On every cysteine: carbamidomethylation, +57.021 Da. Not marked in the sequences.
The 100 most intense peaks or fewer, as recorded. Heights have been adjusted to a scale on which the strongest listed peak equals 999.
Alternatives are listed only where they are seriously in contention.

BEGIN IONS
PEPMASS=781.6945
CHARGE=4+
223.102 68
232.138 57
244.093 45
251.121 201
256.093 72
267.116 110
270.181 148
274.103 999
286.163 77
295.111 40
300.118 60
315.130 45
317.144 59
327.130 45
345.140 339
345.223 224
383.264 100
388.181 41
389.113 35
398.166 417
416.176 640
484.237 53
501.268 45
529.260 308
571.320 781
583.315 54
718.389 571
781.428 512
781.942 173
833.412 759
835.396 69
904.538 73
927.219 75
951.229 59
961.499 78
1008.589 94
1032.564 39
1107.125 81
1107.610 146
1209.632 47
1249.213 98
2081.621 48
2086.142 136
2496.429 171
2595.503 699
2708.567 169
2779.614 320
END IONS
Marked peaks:
232.138,y2
345.223,y3
571.320,y5
286.163,y5^2
718.389,y6
833.412,y7
961.499,y8
1209.632,y10
1107.125,y19^2
2496.429,y21
2595.503,y22
2708.567,y23
2779.614,y24
927.219,y24^3
274.103,b3
345.140,b4
416.176,b5
529.260,b6
1008.589,b19^2
256.093,b3-18
327.130,b4-18
398.166,b5-18
317.144,a4
388.181,a5
501.268,a6
244.093,int GDA
270.181,int VK(ac)
315.130,int GDAA
383.264,int IVK(ac)
Sequence: TGDAAIVK(ac)IKPVRPLAIETFKDFPEIGR
Conf.: 80%
Could also be: TGDAAIVKIK(ac)PVRPLAIETFKDFPEIGR (prob. 5%)
Positional isomers that this scan does not fully resolve.
Protein match: Elongation factor 1-alpha (ef1a, A0A060HQ54) | Protein positions: 383-410 | Species: Nitrososphaera viennensis | Observed mass: 3122.749 Da

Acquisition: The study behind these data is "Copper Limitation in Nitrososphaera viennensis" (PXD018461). The sample was obtained from Nitrososphaera viennensis EN76. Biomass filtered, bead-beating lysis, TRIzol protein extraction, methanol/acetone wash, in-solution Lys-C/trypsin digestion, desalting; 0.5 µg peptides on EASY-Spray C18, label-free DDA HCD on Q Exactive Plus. The protease used was trypsin. The spectra were recorded on Q Exactive Plus. Processing: isotope clusters collapsed and converted to charge 1; other peaks left as measured.